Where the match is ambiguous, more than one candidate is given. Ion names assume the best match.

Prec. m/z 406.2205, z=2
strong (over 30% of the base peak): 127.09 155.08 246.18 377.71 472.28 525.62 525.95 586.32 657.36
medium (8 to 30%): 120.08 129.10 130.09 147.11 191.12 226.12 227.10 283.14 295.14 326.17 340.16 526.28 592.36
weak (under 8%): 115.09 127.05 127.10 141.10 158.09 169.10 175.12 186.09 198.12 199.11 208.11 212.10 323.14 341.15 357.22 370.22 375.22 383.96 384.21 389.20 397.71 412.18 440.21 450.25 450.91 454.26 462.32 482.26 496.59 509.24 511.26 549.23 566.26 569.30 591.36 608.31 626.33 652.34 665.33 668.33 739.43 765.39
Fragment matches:
127.09  a_2
129.10  y_1-H2O
130.09  y_1-NH3
141.10  internal PA-CO
147.11  y_1
155.08  b_2
158.09  internal AN-CO
169.10  internal PA
186.09  internal AN
198.12  a_3
199.11  internal PE-CO
208.11  b_3-H2O
212.10  internal NP
226.12  b_3
227.10  internal PE
246.18  y_2
283.14  internal PAN
323.14  b_4-NH3
326.17  internal PEV
340.16  b_4
357.22  y_3-H2O
375.22  y_3
377.71  y_7++
397.71  prec-NH3++
412.18  internal ANPE
440.21  internal NPEV
472.28  y_4
509.24  internal PANPE
549.23  b_6-NH3
566.26  b_6
569.30  y_5-NH3
586.32  y_5
608.31  internal PANPEV
657.36  y_6
665.33  b_7
Best match: GPANPEVK (confident)
Modified residues: none | Chemical formula: C35H58N10O12 | Monoisotopic mass: 810.4236 Da | Mass error: +3.5 ppm | Matched intensity: 75% | Protein match: MarR-type HTH domain (DEACI_0670, A0A8S0WW30) | Organism: Acididesulfobacillus acetoxydans | Observed mass: 810.426 Da

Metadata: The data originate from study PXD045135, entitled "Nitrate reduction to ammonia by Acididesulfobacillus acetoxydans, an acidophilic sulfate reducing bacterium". The sample material stems from Acididesulfobacillus acetoxydans. Sample details: strain: DSM 29876; material: cells; medium: anoxic basal medium with glycerol and yeast extract; time: mid-exponential phase; treatment: sulfate as electron acceptor (20 mM sulfate). The proteins were cleaved with trypsin. Precursors were fragmented using HCD; instrument: Orbitrap Exploris 480.